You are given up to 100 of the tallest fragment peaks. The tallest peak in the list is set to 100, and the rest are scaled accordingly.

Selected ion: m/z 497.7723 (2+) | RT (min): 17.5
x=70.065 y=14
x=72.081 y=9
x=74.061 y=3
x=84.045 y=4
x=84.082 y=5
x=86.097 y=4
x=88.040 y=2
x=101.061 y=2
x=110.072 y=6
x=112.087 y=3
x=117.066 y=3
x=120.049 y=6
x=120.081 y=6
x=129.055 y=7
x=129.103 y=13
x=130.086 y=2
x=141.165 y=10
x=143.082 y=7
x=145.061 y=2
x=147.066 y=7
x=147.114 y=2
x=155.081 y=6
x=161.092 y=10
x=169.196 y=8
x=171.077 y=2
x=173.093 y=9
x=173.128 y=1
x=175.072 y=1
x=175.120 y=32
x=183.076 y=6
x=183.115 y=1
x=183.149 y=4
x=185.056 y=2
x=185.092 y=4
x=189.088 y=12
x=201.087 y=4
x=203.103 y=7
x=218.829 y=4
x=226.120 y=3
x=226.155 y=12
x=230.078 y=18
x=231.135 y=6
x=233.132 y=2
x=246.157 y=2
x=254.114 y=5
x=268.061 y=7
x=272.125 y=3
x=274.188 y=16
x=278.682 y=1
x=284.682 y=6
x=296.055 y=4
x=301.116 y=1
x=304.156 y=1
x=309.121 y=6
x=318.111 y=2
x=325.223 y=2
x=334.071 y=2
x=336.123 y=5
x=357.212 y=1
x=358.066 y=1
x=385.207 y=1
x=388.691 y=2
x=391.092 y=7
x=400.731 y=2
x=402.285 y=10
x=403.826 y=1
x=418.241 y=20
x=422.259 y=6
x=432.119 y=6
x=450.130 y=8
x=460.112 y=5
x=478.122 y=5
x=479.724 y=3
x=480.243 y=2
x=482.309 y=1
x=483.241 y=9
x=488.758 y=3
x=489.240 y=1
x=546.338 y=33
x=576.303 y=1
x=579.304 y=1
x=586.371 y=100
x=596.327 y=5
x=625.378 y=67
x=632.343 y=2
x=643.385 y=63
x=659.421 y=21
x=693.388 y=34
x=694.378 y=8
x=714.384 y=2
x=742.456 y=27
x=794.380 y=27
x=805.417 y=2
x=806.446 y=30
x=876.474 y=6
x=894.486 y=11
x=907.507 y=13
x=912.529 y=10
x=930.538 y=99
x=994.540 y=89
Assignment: STM[Oxidation]IKATAR [very high]
Modified residues: oxidation on M3; Formula: C40H75N13O14S; Calculated monoisotopic mass: 993.5277 Da; Error: +2.3 ppm; Backbone bonds with an ion: 7 of 8; Observed mass: 993.530 Da; Order not shown by the fragments: A6-T7
Peak labels:
y1	175.120
y2	246.157
y4	418.241
y5	546.338
y6	659.421
y8	907.507
b2	189.088
b3	336.123
y7-CH4SO	742.456
b2-H2O	171.077
b3-CH4SO	272.125
b3-H2O	318.111
b4-CH4SO	385.207
a2	161.092
parent	994.540
immonium T	74.061
immonium K-NH3	84.082
immonium L/I	86.097
immonium R-NH3	112.087

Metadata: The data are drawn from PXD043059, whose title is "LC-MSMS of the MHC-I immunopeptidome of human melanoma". Species of origin: Homo sapiens. Measurement was carried out with no protease digestion. Instrument for these spectra: orbitrap.